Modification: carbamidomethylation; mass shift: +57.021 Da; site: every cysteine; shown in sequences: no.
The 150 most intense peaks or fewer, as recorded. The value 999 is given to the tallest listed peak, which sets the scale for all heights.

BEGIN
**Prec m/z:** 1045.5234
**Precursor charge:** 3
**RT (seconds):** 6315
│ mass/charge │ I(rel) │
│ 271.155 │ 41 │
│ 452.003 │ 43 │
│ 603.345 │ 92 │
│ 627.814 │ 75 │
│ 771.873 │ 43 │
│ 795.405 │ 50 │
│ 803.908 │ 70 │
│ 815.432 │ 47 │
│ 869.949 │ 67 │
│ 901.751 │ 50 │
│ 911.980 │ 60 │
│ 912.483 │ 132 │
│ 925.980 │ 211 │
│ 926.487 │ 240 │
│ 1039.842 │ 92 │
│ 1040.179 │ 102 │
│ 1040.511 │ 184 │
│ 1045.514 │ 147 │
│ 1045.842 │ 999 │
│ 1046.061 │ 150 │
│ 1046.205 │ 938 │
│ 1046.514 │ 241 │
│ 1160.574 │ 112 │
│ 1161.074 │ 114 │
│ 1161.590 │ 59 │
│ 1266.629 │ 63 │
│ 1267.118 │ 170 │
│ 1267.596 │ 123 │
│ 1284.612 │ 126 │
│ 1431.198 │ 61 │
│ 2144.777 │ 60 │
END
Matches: {"NREEPVRLQVNAAEMIPENEPDTLNQK": "60%", "another sequence or form": "40%"}
Precursor neutral mass: 3133.548 Da
Fragment matches:
271.155: b2
603.345: y5
795.405: b14-NH3 2+
803.908: b14 2+
815.432: y7
925.980: b16 2+
926.487: b16 2+ iso1
1039.842: prec-NH3 3+
1040.179: prec-NH3 3+ iso1
1040.511: prec-NH3 3+ iso2
1160.574: b20 2+
1161.074: b20 2+ iso1
1266.629: b22 2+
1267.596: y11-NH3
1284.612: y11

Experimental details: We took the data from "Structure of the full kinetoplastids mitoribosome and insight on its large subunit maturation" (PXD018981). Species listed for the study: Leishmania tarentolae and Trypanosoma cruzi cruzi. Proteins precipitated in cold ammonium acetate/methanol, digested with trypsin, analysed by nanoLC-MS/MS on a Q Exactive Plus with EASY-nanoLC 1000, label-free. Protein digestion was performed with trypsin.